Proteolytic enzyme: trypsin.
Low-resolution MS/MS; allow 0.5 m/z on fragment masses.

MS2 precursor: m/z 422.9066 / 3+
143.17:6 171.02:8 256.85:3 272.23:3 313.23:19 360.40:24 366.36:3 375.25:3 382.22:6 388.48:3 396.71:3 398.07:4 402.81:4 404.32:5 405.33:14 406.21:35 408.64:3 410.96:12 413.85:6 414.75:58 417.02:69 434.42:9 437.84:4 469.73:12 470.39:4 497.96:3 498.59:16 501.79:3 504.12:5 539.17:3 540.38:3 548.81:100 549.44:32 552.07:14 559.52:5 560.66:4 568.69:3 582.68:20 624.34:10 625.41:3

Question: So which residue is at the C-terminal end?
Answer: Lysine, written K.

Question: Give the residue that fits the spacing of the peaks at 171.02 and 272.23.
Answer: A difference of 101.21 is observed; it matches threonine (T), residue mass 101.05.

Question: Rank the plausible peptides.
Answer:
1. GITGALELHLDK | 0.99

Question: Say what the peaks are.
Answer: 143.17 a2; 171.02 b2; 272.23 b3; 375.25 y3; 382.22 b5-H2O; 417.02 precursor-H2O^3; 434.42 y7^2; 469.73 y8^2; 498.59 y9^2; 548.81 y10^2; 552.07 b11-H2O^2; 624.34 b7-H2O

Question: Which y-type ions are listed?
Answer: y3, y7, y8, y9 and y10.

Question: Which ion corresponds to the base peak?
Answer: That peak, m/z 548.81, is y10^2: the last 10 residues (TGALELHLDK), charge 2+.

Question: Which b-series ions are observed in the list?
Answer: b2 and b3.

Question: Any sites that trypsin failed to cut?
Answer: No missed sites.